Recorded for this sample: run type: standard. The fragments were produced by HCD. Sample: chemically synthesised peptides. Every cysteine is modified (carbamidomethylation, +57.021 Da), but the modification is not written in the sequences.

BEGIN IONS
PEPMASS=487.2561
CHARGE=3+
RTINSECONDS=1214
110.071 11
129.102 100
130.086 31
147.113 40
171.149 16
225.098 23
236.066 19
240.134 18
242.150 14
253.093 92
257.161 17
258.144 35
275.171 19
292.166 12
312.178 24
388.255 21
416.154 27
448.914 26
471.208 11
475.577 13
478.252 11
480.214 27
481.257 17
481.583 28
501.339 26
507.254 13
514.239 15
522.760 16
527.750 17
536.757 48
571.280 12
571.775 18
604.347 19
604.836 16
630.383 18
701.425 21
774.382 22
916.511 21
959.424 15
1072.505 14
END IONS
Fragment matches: 110.071 [Imm-H], 129.102 [y1-H2O], 130.086 [y1-NH3], 147.113 [y1], 225.098 [a2], 242.150 [int. LQ], 253.093 [b2], 257.161 [y2-H2O], 258.144 [y2-NH3], 275.171 [y2], 292.166 [int. YK], 388.255 [y3], 416.154 [b3], 448.914 [y11 3+], 471.208 [b8-H2O 2+], 480.214 [b8 2+], 481.257 [parent-H2O 3+], 481.583 [parent-NH3 3+], 501.339 [y4], 507.254 [int. YKSQ], 527.750 [b9-H2O 2+], 536.757 [b9 2+], 630.383 [y5], 701.425 [y6], 916.511 [y8], 959.424 [b8], 1072.505 [b9]
Best candidate: DHYKSQAELLQK [high, 99%]
Modifications: none | Chemical formula: C64H102N18O21 | Theoretical neutral mass: 1458.7467 Da | Intensity explained: 77% | Precursor neutral mass: 1458.746 Da | Stretches of unproven order: S5-Q6